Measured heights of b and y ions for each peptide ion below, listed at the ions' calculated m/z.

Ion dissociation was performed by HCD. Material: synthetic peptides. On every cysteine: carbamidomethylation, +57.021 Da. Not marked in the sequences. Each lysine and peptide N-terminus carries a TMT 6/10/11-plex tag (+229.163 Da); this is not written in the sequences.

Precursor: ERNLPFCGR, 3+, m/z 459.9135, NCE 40
pk 175.1190 1000 (y1);
pk 232.1404 210 (y2);
pk 258.1606 450 (b2 2+);
pk 315.1821 310 (b3 2+);
pk 318.6497 80 (y5 2+);
pk 359.2128 240 (b1);
pk 371.7241 280 (b4 2+);
pk 392.1711 270 (y3);
pk 420.2505 150 (b5 2+);
pk 493.7847 140 (b6 2+);
pk 510.2638 40 (y8 2+);
pk 515.3139 100 (b2);
pk 539.2395 490 (y4);
pk 636.2922 900 (y5);
pk 749.3763 110 (y6);
pk 863.4193 50 (y7)

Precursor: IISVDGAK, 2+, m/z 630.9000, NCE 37
pk 343.2543 832 (b1);
pk 376.2757 626 (y1);
pk 456.3383 385 (b2);
pk 504.3343 1000 (y3);
pk 543.3704 277 (b3);
pk 619.3613 337 (y4);
pk 642.4388 96 (b4);
pk 718.4297 205 (y5);
pk 757.4657 566 (b5);
pk 805.4617 518 (y6);
pk 814.4872 120 (b6);
pk 885.5243 120 (b7);
pk 918.5458 494 (y7)

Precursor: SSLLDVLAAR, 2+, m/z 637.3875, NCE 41
pk 175.1190 470 (y1);
pk 246.1561 60 (y2);
pk 317.2022 160 (b1);
pk 404.2343 170 (b2);
pk 430.2773 50 (y4);
pk 517.3184 240 (b3);
pk 529.3456 610 (y5);
pk 630.4024 120 (b4);
pk 644.3726 70 (y6);
pk 745.4293 1000 (b5);
pk 757.4567 60 (y7);
pk 844.4977 330 (b6);
pk 870.5407 40 (y8);
pk 957.5818 160 (b7);
pk 1028.6189 40 (b8)

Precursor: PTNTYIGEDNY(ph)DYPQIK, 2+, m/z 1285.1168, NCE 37
pk 376.2757 750 (y1);
pk 428.2707 140 (b2);
pk 489.3598 350 (y2);
pk 542.3136 220 (b3);
pk 617.4184 70 (y3);
pk 643.3613 330 (b4);
pk 714.4711 1000 (y4);
pk 806.4246 530 (b5);
pk 877.5345 480 (y5);
pk 919.5087 370 (b6);
pk 976.5301 110 (b7);
pk 992.5614 50 (y6);
pk 1105.5728 140 (b8);
pk 1220.5996 220 (b9);
pk 1334.6426 60 (b10);
pk 1349.6340 70 (y8);
pk 1692.6992 80 (b12);
pk 1855.7625 40 (b13)

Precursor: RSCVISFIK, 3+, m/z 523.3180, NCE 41
pk 193.6393 80 (b1 2+);
pk 237.1553 70 (b2 2+);
pk 317.1706 330 (b3 2+);
pk 366.7048 190 (b4 2+);
pk 376.2757 1000 (y1);
pk 386.2713 50 (b1);
pk 423.2469 150 (b5 2+);
pk 466.7629 210 (b6 2+);
pk 473.3033 110 (b2);
pk 489.3598 530 (y2);
pk 540.2971 80 (b7 2+);
pk 633.3340 90 (b3);
pk 636.4282 260 (y3);
pk 723.4603 480 (y4);
pk 732.4024 150 (b4);
pk 836.5443 80 (y5);
pk 845.4865 30 (b5);
pk 932.5185 100 (b6);
pk 1079.5869 40 (b7)

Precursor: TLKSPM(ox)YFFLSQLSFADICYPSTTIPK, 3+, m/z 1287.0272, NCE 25
pk 473.3285 1000 (y2);
pk 586.4125 83 (y3);
pk 687.4603 83 (y4);
pk 851.9858 83 (b10 2+);
pk 959.5311 83 (b12 2+);
pk 972.5927 833 (y7);
pk 1016.0731 333 (b13 2+);
pk 1059.5891 167 (b14 2+);
pk 1133.1233 167 (b15 2+);
pk 1135.6560 250 (y8);
pk 1168.6418 417 (b16 2+);
pk 1226.1554 417 (b17 2+);
pk 1282.6974 500 (b18 2+);
pk 1295.6866 500 (y9);
pk 1362.7128 333 (b19 2+);
pk 1408.7708 83 (y10);
pk 1444.2444 500 (b20 2+);
pk 1523.7977 167 (y11);
pk 1594.8348 83 (y12);
pk 1693.8765 167 (b25 2+)

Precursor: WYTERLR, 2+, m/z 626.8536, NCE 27
pk 175.1190 1000 (y1);
pk 288.2030 214 (y2);
pk 444.3041 204 (y3);
pk 483.2558 163 (b5 2+);
pk 539.7978 112 (b6 2+);
pk 573.3467 102 (y4);
pk 579.3129 184 (b2);
pk 680.3605 153 (b3);
pk 809.4031 255 (b4);
pk 837.4577 224 (y6);
pk 965.5042 163 (b5);
pk 1078.5883 510 (b6)